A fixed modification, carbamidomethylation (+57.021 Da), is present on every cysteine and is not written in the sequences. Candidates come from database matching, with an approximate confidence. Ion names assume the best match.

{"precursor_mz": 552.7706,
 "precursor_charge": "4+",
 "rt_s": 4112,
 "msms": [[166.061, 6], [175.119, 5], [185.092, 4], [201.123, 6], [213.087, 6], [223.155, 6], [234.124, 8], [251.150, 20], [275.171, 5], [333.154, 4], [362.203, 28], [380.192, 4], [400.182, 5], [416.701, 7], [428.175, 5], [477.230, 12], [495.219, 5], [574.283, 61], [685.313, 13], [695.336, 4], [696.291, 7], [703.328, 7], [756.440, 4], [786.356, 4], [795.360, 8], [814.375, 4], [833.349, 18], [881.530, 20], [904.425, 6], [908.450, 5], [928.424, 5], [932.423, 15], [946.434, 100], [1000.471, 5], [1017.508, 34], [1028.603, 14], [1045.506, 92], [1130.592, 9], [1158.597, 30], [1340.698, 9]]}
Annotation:
int(PD-CO): 185.092
y2-NH3: 201.123
int(PD): 213.087
a2: 223.155
b2: 251.150
y3: 275.171
y4: 362.203
b3: 380.192
b7++: 416.701
int(PDSGA): 428.175
y5: 477.230
b4: 495.219
y6: 574.283
y7-H2O: 685.313
b6: 695.336
y7: 703.328
b8-H2O: 928.424
b8: 946.434
a9: 1017.508
b9: 1045.506
a10: 1130.592
b10: 1158.597
b12-H2O: 1340.698
Putative IDs:
1) LHEDLSHNVLVTM[Oxidation]EPDSGAK: 0.99
Modified residues: oxidation on M13; Formula: C93H150N26O34S; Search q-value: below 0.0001; Protein match: Voltage-dependent anion-selective channel,putative (G4M1U8); Protein positions: 88-107; Taxon: Schistosoma mansoni; Neutral mass: 2207.053 Da

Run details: The sample was sourced from Schistosoma mansoni. Digestion enzyme: trypsin.